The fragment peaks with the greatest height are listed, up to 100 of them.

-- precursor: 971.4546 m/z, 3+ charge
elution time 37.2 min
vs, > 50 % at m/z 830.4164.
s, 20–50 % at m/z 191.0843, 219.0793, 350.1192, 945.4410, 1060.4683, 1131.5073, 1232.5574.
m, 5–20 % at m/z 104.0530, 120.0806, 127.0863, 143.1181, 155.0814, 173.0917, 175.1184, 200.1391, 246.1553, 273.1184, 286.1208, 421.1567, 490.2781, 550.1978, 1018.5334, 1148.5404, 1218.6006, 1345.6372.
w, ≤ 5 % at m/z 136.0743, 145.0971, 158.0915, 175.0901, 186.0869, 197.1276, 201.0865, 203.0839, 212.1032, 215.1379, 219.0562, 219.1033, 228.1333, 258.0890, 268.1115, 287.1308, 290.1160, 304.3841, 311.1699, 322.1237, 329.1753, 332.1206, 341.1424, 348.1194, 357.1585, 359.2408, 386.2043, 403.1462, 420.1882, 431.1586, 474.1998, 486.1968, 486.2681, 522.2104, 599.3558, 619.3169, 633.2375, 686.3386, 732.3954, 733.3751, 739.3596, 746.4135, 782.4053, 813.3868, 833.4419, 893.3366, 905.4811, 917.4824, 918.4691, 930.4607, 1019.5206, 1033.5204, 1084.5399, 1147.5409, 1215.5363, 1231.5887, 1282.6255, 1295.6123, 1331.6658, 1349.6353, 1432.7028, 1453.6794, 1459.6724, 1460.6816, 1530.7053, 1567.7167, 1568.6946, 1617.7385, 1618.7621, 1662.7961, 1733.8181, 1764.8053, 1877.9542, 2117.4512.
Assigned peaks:
175.12 → y1
246.16 → y2
359.24 → y3
490.28 → y4
619.32 → y5
830.42 → y7
945.44 → y8
1060.47 → y9
1131.51 → y10
1232.56 → y11
1345.64 → y12
1459.67 → y13
1530.71 → y14
1617.74 → y15
1764.81 → y16
203.08 → b2
1148.54 → b11
1295.61 → b12
1453.68 → b14
1567.72 → b15
158.09 → y1-NH3
813.39 → y7-NH3
1215.54 → y11-NH3
1662.80 → b16-H2O
175.09 → a2
145.10 → internal TA-CO
155.08 → internal TA-H2O
173.09 → internal TA
186.09 → internal GQ
197.13 → internal IT-H2O
200.14 → internal NI-CO
212.10 → internal PN
215.14 → internal IT
228.13 → internal NI
273.12 → internal SAN
341.14 → internal PNE
386.20 → internal SANI
403.15 → internal TADD
420.19 → internal FSAN
104.05 → immonium M
120.08 → immonium F
Candidate: MAMTETGQGKLFSANITADDPNEMIAR, very strong
Modifications: none
Precursor error: -3.2 ppm
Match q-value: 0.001
Neutral mass: 2911.342 Da

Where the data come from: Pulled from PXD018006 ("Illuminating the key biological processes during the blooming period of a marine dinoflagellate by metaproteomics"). The biological source of the sample is Prorocentrum donghaiense. Metaproteomic comparison of field-collected cells of the bloom-forming marine dinoflagellate Prorocentrum donghaiense at non-bloom, mid-bloom and late-bloom stages, asking how high biomass growth is sustained under low CO2 and inorganic nutrients. The deposited runs appear to be high-pH fractions of peptide samples. Experimental condition: material: cells (field phytoplankton); setting: coastal sea, dinoflagellate bloom area; extract: tryptic peptides, high-pH reversed-phase fraction. Proteolytic enzyme: trypsin. Run on Q Exactive HF, fragmented with HCD.